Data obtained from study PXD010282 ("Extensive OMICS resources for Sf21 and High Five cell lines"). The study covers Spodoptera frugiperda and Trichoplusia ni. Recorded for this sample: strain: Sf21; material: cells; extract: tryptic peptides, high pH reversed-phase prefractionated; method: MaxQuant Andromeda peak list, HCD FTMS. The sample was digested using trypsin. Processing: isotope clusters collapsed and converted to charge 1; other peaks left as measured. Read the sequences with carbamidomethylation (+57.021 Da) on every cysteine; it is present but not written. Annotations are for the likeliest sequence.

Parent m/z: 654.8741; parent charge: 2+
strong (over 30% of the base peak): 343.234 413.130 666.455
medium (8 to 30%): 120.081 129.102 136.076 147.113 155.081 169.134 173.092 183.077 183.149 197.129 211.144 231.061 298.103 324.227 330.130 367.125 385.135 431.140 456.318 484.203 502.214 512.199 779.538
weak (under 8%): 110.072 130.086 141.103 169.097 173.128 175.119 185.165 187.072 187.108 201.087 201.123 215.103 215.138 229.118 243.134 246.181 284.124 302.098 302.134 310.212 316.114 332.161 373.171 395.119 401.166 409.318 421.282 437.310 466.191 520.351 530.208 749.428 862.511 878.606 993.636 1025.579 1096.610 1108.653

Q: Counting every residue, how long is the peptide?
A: A total of 12 residues.

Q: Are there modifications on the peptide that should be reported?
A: None.

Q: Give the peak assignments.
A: y1 (147.113); y2 (246.181); y3 (343.234); y4 (456.318); y6 (666.455); y7 (779.538); y8 (878.606); y9 (993.636); y10 (1108.653); b2 (201.087); b3 (316.114); b4 (431.140); b5 (530.208); y1-H2O (129.102); y1-NH3 (130.086); b2-H2O (183.077); b3-H2O (298.103); b4-H2O (413.130); b5-H2O (512.199); a2 (173.092); a5 (502.214); internal PV-CO (169.134); internal IP-CO (183.149); internal AD (187.072); internal DV-CO (187.108); internal PV (197.129); internal IP (211.144); internal DV (215.103); internal DD (231.061); internal ADD (302.098); internal VIP (310.212); internal IPI (324.227); internal DDV (330.130); internal ADDV (401.166); internal PILP (421.282); internal IPIL (437.310); internal PILPV (520.351)

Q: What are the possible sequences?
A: {"EADDVIPILPVK": "99%"}